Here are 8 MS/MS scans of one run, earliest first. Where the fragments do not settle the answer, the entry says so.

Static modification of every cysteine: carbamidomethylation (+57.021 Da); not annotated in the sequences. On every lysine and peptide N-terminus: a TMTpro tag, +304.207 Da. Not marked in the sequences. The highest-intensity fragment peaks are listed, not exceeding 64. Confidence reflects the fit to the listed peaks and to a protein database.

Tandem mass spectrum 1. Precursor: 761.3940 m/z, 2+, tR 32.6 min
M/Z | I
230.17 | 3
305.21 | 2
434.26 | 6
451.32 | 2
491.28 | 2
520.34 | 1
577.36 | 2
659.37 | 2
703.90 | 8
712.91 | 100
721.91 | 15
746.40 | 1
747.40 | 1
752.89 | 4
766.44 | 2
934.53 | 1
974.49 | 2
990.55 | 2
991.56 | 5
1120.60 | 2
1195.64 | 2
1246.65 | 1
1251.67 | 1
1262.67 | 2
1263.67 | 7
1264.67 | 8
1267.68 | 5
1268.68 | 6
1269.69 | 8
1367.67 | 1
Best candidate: EGPASTGS(+79.97)K - moderate; EGPAST(+79.97)GSK - very low
From protein: Protein FAM171A1 (FAM171A1, Q5VUB5)
Labelled peaks, assuming the first: 305.21 (cleaved tag) | 434.26 (b1) | 451.32 (y1) | 491.28 (b2) | 520.34 (y2-H3PO4) | 577.36 (y3-H3PO4) | 659.37 (b4) | 746.40 (b5) | 990.55 (y8-H3PO4)

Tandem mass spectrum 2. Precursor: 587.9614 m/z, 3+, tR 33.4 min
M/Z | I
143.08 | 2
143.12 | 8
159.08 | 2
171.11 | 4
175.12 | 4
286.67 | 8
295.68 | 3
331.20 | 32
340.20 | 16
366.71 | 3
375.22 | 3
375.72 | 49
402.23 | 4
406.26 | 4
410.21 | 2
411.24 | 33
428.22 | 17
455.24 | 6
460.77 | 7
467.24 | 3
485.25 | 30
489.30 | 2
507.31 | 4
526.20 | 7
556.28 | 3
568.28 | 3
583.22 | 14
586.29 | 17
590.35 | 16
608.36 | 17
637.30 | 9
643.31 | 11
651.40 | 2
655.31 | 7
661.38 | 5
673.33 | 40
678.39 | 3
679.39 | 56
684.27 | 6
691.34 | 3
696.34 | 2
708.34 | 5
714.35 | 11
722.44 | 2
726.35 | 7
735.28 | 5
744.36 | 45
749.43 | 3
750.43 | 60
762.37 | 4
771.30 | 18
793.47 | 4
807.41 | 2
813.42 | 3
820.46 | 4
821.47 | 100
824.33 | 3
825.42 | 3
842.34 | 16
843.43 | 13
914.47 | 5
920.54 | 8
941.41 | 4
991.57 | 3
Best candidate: TTTAAAVASTGPSS(+79.97)R - low; TTTAAAVASTGPS(+79.97)SR - low
From protein: Microtubule-associated protein 4 (MAP4, P27816)
Labelled peaks, assuming the first: 143.08 (internal AA) | 143.12 (internal AV-CO) | 159.08 (internal AS) | 171.11 (internal AV) | 175.12 (y1) | 406.26 (b1) | 428.22 (y4-H3PO4) | 485.25 (y5-H3PO4) | 489.30 (b2-H2O) | 507.31 (b2) | 526.20 (y4) | 583.22 (y5) | 586.29 (y6-H3PO4) | 590.35 (b3-H2O) | 608.36 (b3) | 651.40 (a4) | 661.38 (b4-H2O) | 673.33 (y7-H3PO4) | 679.39 (b4) | 684.27 (y6) | 722.44 (a5) | 744.36 (y8-H3PO4) | 750.43 (b5) | 771.30 (y7) | 793.47 (a6) | 821.47 (b6) | 824.33 (y8-H2O) | 842.34 (y8) | 843.43 (y9-H3PO4) | 914.47 (y10-H3PO4) | 920.54 (b7) | 941.41 (y9) | 991.57 (b8)

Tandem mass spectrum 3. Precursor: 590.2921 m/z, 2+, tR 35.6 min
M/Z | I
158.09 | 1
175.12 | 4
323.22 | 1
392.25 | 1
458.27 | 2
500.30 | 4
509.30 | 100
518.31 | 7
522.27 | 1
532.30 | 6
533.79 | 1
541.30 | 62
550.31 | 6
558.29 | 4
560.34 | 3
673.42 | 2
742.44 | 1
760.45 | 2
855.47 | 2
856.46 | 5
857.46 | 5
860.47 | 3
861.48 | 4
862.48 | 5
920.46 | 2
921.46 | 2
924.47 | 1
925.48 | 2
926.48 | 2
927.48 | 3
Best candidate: SVS(+79.97)LSM(+15.99)R - high
Formula: C39[13C]7H84N11[15N]2O18PS
From protein: BCL2/adenovirus E1B 19 kDa protein-interacting protein 3-like (BNIP3L, O60238)
Labelled peaks: 158.09 (y1-NH3) | 175.12 (y1) | 392.25 (b1) | 458.27 (y4-CH4SO) | 522.27 (y4) | 541.30 (prec-H3PO4 2+) | 558.29 (prec-CH4SO 2+) | 560.34 (b3-H3PO4) | 673.42 (b4-H3PO4) | 760.45 (b5-H3PO4)

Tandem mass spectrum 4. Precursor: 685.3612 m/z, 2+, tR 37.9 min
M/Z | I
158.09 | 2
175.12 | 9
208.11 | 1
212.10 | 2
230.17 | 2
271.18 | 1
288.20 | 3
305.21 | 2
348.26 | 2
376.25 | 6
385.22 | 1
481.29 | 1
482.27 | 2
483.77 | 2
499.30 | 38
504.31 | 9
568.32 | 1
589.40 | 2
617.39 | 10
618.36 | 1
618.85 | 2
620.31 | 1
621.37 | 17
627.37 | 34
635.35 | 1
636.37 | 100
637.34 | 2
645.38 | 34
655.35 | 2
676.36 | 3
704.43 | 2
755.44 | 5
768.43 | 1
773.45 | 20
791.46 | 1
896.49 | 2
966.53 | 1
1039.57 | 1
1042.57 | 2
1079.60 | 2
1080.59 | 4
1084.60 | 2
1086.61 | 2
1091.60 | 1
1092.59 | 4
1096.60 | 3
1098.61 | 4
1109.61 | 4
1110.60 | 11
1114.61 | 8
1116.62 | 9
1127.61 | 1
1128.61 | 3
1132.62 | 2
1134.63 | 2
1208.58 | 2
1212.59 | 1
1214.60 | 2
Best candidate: AQISS(+79.97)PNLR - very high
Formula: C49[13C]7H98N15[15N]2O20P
From protein: SH3 and PX domain-containing protein 2A (SH3PXD2A, Q5TCZ1)
Labelled peaks: 158.09 (y1-NH3) | 175.12 (y1) | 212.10 (internal PN) | 271.18 (y2-NH3) | 288.20 (y2) | 305.21 (cleaved tag) | 348.26 (a1) | 376.25 (b1) | 385.22 (y3-NH3) | 481.29 (y4-H2O) | 482.27 (y4-NH3) | 499.30 (y4) | 504.31 (b2) | 568.32 (y5-H3PO4) | 589.40 (a3) | 617.39 (b3) | 636.37 (prec-H3PO4 2+) | 655.35 (y6-H3PO4) | 676.36 (prec-H2O 2+) | 704.43 (b4) | 768.43 (y7-H3PO4) | 773.45 (b5-H3PO4) | 896.49 (y8-H3PO4)

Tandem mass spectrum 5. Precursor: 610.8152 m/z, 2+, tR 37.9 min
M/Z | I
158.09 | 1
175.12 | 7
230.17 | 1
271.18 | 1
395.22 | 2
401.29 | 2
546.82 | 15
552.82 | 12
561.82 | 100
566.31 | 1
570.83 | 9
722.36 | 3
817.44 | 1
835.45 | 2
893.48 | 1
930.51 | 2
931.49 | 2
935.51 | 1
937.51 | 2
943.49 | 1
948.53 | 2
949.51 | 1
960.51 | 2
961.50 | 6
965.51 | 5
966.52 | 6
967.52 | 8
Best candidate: SSSSS(+79.97)LLR - low; SSSS(+79.97)SLLR - low
From protein: Transmembrane protein 237 (TMEM237, Q96Q45)
Labelled peaks, assuming the first: 158.09 (y1-NH3) | 175.12 (y1) | 271.18 (y2-NH3) | 401.29 (y3) | 561.82 (prec-H3PO4 2+) | 566.31 (b3) | 722.36 (b5-H3PO4) | 835.45 (b6-H3PO4) | 948.53 (b7-H3PO4)

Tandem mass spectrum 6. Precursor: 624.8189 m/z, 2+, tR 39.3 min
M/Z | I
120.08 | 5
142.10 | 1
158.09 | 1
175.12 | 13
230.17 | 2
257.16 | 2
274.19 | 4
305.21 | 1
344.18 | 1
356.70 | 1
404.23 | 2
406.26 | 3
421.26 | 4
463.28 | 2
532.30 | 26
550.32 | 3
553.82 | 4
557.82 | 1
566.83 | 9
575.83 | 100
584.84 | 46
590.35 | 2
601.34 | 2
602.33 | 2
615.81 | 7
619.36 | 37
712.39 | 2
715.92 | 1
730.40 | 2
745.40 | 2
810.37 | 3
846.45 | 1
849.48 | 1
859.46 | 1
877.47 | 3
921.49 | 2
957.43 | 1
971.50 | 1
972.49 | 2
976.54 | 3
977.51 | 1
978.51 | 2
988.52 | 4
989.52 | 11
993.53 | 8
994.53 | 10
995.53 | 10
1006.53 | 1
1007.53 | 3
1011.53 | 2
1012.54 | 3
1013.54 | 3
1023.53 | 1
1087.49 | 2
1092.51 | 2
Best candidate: TGS(+79.97)PTFVR - very high
Formula: C46[13C]7H87N12[15N]2O18P
From protein: Histone lysine demethylase PHF8 (PHF8, Q9UPP1)
Labelled peaks: 120.08 (imm F) | 158.09 (y1-NH3) | 175.12 (y1) | 257.16 (y2-NH3) | 274.19 (y2) | 305.21 (cleaved tag) | 404.23 (y3-NH3) | 406.26 (b1) | 421.26 (y3) | 463.28 (b2) | 532.30 (b3-H3PO4) | 575.83 (prec-H3PO4 2+) | 601.34 (y5-H2O) | 602.33 (y5-NH3) | 615.81 (prec-H2O 2+) | 619.36 (y5) | 730.40 (b5-H3PO4) | 745.40 (y7-H3PO4) | 810.37 (b5-H2O) | 877.47 (b6-H3PO4) | 957.43 (b6-H2O) | 976.54 (b7-H3PO4)

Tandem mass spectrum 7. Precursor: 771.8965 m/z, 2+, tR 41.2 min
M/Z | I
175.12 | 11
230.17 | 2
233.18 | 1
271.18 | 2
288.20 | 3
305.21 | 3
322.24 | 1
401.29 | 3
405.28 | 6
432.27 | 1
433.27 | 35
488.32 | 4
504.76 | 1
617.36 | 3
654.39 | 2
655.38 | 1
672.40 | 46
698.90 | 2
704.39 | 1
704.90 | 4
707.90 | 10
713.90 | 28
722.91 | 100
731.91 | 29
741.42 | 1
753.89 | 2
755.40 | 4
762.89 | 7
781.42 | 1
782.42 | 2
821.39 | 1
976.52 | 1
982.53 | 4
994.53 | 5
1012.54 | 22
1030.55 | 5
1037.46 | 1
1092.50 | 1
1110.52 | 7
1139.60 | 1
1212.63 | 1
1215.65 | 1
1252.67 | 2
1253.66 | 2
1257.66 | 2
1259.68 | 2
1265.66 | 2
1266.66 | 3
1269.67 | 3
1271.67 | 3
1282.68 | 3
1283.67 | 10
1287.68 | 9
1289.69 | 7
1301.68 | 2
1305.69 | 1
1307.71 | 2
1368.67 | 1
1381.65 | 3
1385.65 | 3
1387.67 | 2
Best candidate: QPSSS(+79.97)PSSIIR - very high
Formula: C56[13C]7H109N16[15N]2O24P
From protein: Protein FAM117B (FAM117B, Q6P1L5)
Labelled peaks: 175.12 (y1) | 271.18 (y2-NH3) | 288.20 (y2) | 305.21 (cleaved tag) | 401.29 (y3) | 405.28 (a1) | 433.27 (b1) | 488.32 (y4) | 617.36 (b3) | 654.39 (y6-H2O) | 655.38 (y6-NH3) | 672.40 (y6) | 704.39 (b4) | 722.91 (prec-H3PO4 2+) | 741.42 (y7-H3PO4) | 762.89 (prec-H2O 2+) | 821.39 (y7-H2O) | 1012.54 (y10-H3PO4) | 1037.46 (b7-H2O) | 1092.50 (y10-H2O) | 1110.52 (y10) | 1368.67 (b10)

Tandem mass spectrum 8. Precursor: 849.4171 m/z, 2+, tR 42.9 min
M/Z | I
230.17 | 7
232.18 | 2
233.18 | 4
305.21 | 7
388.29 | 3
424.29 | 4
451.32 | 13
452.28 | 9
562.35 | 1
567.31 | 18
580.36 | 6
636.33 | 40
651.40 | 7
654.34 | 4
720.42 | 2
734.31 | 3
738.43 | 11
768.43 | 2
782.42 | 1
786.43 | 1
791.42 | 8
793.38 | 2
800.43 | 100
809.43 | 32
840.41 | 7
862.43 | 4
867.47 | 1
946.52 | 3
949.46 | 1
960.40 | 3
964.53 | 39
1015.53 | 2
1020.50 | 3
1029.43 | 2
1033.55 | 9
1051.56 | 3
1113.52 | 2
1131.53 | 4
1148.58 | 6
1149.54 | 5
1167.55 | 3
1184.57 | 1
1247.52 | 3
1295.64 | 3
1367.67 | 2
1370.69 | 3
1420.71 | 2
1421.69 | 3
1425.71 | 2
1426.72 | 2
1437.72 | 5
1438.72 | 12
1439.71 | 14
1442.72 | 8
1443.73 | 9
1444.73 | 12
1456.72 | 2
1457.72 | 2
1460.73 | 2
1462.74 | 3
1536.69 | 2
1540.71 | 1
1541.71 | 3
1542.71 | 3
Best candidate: FDS(+79.97)PESAEK - very high
Formula: C59[13C]14H115N12[15N]4O27P
From protein: Myelin expression factor 2 (MYEF2, Q9P2K5)
Labelled peaks: 305.21 (cleaved tag) | 424.29 (a1) | 451.32 (y1) | 452.28 (b1) | 562.35 (y2-H2O) | 567.31 (b2) | 580.36 (y2) | 636.33 (b3-H3PO4) | 651.40 (y3) | 720.42 (y4-H2O) | 734.31 (b3) | 738.43 (y4) | 800.43 (prec-H3PO4 2+) | 840.41 (prec-H2O 2+) | 862.43 (b5-H3PO4) | 867.47 (y5) | 946.52 (y6-H2O) | 949.46 (b6-H3PO4) | 960.40 (b5) | 964.53 (y6) | 1020.50 (b7-H3PO4) | 1029.43 (b6-H2O) | 1033.55 (y7-H3PO4) | 1113.52 (y7-H2O) | 1131.53 (y7) | 1148.58 (y8-H3PO4) | 1149.54 (b8-H3PO4) | 1247.52 (b8)

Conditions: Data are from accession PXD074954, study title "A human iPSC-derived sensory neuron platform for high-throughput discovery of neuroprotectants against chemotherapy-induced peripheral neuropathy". The sample derives from Homo sapiens. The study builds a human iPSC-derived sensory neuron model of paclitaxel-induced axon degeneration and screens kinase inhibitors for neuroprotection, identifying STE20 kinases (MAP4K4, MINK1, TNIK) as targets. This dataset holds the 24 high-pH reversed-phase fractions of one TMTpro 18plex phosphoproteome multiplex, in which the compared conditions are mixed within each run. The sample: run type: fraction series; extract: Fe-NTA phosphopeptide enrichment; fraction: 14. The protein sample was treated with trypsin for digestion. Instrument: Orbitrap Ascend (fragmentation by HCD).